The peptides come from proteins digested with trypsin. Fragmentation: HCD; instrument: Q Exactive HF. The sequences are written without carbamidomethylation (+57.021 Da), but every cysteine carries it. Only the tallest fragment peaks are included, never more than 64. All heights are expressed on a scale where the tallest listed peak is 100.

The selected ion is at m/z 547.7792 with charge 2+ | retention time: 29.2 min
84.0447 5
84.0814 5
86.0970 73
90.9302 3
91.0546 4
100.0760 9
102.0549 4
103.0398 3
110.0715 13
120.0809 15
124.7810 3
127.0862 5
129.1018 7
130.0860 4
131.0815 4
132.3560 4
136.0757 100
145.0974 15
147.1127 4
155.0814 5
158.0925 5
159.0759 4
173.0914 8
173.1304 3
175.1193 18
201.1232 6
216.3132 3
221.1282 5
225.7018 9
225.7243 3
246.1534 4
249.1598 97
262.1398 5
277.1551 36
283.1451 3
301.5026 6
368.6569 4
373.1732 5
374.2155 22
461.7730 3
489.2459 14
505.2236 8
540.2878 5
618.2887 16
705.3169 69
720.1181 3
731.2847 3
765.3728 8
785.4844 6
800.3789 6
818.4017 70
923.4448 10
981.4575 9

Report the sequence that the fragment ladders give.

The neutral mass of the precursor (m/z 547.7792, 2+) is 1093.544 Da.

y ladder (C-terminus first), start = water + proton (19.018):
y1 175.1193: +156.1015 = R
y2 246.1534: +71.0341 = A
y3 374.2155: +128.0621 = Q
y4 489.2459: +115.0304 = D
y5 618.2887: +129.0428 = E
y6 705.3169: +87.0282 = S
y7 818.4017: +113.0848 = L/I
y8 981.4575: +163.0558 = Y
MH+ - last y ion: 113.09 = L/I

Peptide: LYLSEDQAR | calculated mass: 1093.540 Da. Telling L from I takes more than these masses.

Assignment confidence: 0.99
Annotated peaks:
175.1193 y1+
246.1534 y2+
374.2155 y3+
489.2459 y4+
618.2887 y5+
705.3169 y6+
818.4017 y7+
981.4575 y8+
277.1551 b2+
158.0925 y1-NH3+
249.1598 a2+
173.1304 internal LS-CO
201.1232 internal LS
84.0447 E-H2O immonium
86.0970 L/I immonium
102.0549 E immonium
136.0757 Y immonium